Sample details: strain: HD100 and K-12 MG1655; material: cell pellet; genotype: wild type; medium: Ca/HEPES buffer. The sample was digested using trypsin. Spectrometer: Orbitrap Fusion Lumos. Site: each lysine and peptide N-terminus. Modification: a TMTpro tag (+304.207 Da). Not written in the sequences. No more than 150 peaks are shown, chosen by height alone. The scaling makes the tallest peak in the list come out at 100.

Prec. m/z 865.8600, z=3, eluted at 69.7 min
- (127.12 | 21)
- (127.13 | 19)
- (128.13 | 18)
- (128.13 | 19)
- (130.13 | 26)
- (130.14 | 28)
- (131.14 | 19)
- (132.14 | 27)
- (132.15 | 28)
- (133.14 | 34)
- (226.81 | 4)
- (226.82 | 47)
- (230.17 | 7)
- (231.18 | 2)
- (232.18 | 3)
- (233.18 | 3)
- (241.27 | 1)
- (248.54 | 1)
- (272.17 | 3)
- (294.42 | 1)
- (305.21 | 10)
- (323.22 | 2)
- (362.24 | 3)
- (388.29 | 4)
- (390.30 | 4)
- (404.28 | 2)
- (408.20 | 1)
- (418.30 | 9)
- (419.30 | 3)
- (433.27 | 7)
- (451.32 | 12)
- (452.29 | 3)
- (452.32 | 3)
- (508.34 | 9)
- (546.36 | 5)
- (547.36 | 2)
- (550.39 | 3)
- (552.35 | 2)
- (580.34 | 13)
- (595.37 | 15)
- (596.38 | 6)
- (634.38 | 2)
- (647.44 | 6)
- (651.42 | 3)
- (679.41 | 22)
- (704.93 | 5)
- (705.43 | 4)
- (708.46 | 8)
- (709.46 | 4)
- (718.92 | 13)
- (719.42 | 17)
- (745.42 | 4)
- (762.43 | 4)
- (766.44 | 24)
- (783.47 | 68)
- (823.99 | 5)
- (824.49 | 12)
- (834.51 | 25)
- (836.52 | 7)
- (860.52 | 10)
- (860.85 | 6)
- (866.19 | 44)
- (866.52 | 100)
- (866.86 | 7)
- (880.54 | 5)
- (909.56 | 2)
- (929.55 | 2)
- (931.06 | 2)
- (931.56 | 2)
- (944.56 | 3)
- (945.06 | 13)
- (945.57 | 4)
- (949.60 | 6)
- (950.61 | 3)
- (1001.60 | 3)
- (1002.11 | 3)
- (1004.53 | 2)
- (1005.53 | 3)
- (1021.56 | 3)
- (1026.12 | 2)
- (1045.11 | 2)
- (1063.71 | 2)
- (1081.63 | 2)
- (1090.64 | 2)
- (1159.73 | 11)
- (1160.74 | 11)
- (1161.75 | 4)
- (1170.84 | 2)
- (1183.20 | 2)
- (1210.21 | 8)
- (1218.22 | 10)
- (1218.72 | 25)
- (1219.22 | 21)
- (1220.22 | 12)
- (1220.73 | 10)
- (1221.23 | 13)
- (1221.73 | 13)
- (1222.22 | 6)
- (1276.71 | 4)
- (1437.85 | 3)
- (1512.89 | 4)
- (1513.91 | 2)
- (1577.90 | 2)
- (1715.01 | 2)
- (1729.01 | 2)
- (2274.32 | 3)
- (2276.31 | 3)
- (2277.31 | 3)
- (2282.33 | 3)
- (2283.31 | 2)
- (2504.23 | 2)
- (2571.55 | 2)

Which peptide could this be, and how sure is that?
LQSEQNKPLLQLSGK [near certain, 99%]

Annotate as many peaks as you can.
mz,ion
127.12,reporter
127.13,reporter
128.13,reporter
128.13,reporter
130.13,reporter
130.14,reporter
131.14,reporter
132.14,reporter
132.15,reporter
133.14,reporter
305.21,intact tag
390.30,a1
418.30,b1
419.30,b1+i
451.32,y1
452.29,int(PLLQ)
452.32,y1+i
508.34,y2
546.36,b2
547.36,b2+i
595.37,y3
596.38,y3+i
708.46,y4
709.46,y4+i
718.92,b7(2+)
719.42,b7(2+)+i
745.42,b4-NH3
762.43,b4
823.99,b9(2+)
836.52,y5
880.54,b10(2+)
944.56,b11(2+)
949.60,y6
950.61,y6+i
1004.53,b6
1005.53,b6+i
1159.73,y8
1160.74,y8+i
1161.75,y8+2i

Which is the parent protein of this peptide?
Transcription regulator containing cAMP-binding domain (Bd2591, Q6MK23), residues 158 to 172.

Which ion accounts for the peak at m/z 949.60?
The ion y6 gives the peak at m/z 949.60; it corresponds to the last 6 residues (LQLSGK), charge 1+.

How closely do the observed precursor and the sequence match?
Theoretical m/z 865.8599; mass error +0.2 ppm.

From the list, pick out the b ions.
b1, b2, b4, b6, b7, b9, b10 and b11.